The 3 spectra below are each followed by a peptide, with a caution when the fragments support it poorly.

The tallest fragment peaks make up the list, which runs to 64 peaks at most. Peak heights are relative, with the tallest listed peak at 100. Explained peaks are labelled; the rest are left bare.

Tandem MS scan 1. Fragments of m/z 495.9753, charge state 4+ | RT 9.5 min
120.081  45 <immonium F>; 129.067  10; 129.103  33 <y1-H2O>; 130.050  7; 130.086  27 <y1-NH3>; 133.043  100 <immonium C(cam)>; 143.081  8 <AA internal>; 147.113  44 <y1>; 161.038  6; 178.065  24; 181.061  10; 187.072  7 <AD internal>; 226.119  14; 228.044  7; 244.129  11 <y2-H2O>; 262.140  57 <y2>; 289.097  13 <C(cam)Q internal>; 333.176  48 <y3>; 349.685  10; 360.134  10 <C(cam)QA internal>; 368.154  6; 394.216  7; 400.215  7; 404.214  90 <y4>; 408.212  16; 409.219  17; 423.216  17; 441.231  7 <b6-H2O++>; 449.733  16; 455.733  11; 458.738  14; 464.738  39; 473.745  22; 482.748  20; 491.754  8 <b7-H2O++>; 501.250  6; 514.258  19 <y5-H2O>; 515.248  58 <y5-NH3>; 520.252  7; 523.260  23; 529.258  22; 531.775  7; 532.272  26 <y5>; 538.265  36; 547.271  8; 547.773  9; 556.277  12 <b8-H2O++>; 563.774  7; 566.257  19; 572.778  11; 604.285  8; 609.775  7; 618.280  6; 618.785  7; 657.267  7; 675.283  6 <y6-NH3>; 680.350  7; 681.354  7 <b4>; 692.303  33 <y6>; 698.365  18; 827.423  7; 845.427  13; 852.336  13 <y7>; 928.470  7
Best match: RYK(hex)AAFTEC(cam)C(cam)QAADK - 85%

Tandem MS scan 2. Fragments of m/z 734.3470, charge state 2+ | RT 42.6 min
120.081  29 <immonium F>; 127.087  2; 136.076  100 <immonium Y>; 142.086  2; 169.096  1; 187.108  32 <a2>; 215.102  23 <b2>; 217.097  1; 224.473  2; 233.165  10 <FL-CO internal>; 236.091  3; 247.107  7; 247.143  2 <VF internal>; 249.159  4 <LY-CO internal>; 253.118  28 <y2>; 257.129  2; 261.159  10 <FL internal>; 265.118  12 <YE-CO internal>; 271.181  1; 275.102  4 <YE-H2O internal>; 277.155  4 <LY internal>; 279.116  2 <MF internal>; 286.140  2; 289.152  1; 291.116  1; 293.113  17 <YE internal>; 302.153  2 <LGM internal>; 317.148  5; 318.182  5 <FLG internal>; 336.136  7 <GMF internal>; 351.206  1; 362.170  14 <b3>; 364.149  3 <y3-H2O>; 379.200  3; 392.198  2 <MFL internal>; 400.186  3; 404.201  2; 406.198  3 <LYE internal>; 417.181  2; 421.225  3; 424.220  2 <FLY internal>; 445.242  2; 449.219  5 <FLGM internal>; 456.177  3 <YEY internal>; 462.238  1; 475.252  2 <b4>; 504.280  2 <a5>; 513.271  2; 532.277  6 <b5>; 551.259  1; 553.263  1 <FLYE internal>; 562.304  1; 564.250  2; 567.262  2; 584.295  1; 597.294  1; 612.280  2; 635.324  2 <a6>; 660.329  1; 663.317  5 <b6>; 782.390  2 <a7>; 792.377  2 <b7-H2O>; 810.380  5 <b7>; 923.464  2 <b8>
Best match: DVFLGMFLYEYA - 99%

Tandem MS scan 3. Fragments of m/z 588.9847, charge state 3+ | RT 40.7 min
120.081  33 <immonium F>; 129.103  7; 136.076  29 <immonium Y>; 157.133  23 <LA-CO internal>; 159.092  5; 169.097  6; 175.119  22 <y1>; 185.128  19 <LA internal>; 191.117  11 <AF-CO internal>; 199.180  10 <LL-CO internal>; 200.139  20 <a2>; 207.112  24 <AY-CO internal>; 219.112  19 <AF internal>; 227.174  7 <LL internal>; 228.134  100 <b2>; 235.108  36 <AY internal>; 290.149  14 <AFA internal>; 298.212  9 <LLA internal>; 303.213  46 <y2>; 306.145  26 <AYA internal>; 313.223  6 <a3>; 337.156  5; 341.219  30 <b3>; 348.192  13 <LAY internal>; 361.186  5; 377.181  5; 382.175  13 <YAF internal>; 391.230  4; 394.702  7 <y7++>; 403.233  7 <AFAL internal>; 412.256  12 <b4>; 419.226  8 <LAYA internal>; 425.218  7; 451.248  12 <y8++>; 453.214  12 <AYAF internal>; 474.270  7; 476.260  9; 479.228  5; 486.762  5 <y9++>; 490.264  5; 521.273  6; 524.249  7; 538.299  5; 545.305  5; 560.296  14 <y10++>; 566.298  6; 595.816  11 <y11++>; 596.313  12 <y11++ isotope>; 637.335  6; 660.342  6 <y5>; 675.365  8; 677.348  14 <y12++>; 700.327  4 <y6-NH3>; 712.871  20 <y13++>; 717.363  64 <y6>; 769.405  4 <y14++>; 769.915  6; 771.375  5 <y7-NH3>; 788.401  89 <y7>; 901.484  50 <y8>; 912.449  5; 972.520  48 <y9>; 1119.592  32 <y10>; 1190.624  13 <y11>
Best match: (carb)-ALLAYAFALAGNQDKR - 80%

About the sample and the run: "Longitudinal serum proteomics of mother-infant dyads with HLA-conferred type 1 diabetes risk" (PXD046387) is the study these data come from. The sample was taken from Homo sapiens. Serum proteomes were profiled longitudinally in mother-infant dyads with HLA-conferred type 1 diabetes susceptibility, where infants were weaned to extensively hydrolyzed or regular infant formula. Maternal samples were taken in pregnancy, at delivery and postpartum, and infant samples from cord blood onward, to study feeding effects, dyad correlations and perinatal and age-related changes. Serum diluted in 8 M urea, reduced (DTT), alkylated (IAA), trypsin digested, SepPak desalted; 500 ng on EASY-nLC 1200 with 40 cm C18 column, Q Exactive HF, data-dependent top-15 HCD. The peptides result from digestion with trypsin. Spectra were recorded on Q Exactive HF using HCD fragmentation.